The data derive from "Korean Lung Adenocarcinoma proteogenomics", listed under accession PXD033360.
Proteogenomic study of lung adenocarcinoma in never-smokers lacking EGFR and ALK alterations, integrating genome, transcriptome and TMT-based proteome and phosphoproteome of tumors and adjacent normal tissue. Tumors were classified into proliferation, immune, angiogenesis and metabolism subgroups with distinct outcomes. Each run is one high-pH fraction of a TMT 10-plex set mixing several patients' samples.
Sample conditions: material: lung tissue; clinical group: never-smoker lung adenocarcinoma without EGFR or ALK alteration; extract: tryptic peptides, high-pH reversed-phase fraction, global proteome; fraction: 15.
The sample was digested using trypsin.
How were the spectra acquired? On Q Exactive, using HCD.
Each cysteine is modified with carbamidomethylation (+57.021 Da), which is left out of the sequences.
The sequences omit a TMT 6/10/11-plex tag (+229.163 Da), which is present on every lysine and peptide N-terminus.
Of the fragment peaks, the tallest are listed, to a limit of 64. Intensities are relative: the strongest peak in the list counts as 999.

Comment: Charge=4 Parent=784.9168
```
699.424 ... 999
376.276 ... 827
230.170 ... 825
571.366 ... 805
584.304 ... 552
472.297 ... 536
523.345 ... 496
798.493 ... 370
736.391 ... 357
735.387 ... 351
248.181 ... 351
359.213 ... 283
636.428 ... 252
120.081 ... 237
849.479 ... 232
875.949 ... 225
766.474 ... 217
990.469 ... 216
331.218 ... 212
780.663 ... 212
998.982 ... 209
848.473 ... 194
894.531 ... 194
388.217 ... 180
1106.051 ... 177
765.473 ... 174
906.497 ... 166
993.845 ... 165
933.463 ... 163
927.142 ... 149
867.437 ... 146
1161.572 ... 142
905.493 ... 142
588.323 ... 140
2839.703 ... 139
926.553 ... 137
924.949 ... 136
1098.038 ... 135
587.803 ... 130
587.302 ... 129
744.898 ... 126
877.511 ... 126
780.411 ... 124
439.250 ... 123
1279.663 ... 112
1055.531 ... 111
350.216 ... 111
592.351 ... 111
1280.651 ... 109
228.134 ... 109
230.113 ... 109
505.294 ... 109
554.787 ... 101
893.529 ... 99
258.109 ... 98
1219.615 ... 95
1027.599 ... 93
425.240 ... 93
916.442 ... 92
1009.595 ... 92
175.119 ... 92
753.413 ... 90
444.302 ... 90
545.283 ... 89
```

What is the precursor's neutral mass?
3135.638 Da, where the mass equals 4 times (m/z − 1.00728).

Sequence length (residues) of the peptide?
It contains 22 residues.

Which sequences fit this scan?
ELVQVQTLMDNMTLERERESEK - high, 99%

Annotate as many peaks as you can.
699.424 is b4; 376.276 is y1; 230.170 is tag ion; 571.366 is b3; 584.304 is y12 3+; 472.297 is b2; 798.493 is b5; 359.213 is b1; 875.949 is y12 2+; 990.469 is y14-NH3 2+; 331.218 is a1; 780.663 is precursor-NH3 4+; 998.982 is y14 2+; 388.217 is y7 3+; 1106.051 is y16 2+; 933.463 is y13 2+; 867.437 is y12-NH3 2+; 1161.572 is y17-NH3 2+; 926.553 is b6; 924.949 is y13-NH3 2+; 744.898 is y10-NH3 2+; 780.411 is precursor-H2O 4+; 439.250 is y5 2+; 1055.531 is y15 2+; 592.351 is y3; 228.134 is internal VQ; 230.113 is internal QT; 1219.615 is y18 2+; 1027.599 is b7; 1009.595 is b7-H2O; 753.413 is y10 2+; 444.302 is a2

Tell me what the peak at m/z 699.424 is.
Peak m/z 699.424 -> b4: the first 4 residues (ELVQ), charge 1+.

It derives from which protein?
Early endosome antigen 1 (EEA1, Q15075), residues 229 to 250.